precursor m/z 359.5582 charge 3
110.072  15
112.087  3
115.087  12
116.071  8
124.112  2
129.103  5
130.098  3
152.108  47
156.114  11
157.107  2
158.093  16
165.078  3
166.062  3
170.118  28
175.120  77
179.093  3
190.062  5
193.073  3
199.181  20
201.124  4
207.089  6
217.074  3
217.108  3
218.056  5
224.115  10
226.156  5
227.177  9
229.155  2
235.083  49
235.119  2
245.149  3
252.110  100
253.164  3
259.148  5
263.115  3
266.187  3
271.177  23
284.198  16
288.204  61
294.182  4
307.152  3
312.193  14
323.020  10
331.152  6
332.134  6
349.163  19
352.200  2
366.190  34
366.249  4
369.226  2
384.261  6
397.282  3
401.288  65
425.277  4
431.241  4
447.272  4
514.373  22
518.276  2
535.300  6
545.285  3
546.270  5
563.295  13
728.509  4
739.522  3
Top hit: NHPK[+86.0368]LLLR
Assignment confidence: 90%
Modified residues: hydroxyisobutyrylation on K4; Explained intensity: 69%; Cleavages seen: 6 of 7; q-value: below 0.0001; Stretches of unproven order: N1-H2
Explained peaks: [(175.120, "y1 +R"), (288.204, "y2 +L"), (401.288, "y3 +L"), (514.373, "y4 +L"), (728.509, "y5 +K[+86.0368]"), (252.110, "b2 +NH"), (349.163, "b3 +P"), (563.295, "b4 +K[+86.0368]"), (157.107, "y1-H2O"), (158.093, "y1-NH3"), (271.177, "y2-NH3"), (384.261, "y3-NH3"), (235.083, "b2-NH3"), (331.152, "b3-H2O"), (332.134, "b3-NH3"), (545.285, "b4-H2O"), (546.270, "b4-NH3"), (224.115, "a2"), (535.300, "a4"), (199.181, "LL-CO internal"), (227.177, "LL internal"), (235.119, "HP internal"), (284.198, "PK[+86.0368]-CO internal"), (312.193, "PK[+86.0368] internal"), (425.277, "PK[+86.0368]L internal"), (110.072, "imm. H"), (112.087, "imm. R-NH3")]

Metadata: Derived from Mus musculus. Peptides were generated by digestion with trypsin. The instrument in this experiment was Q Exactive Plus; ions were fragmented by HCD.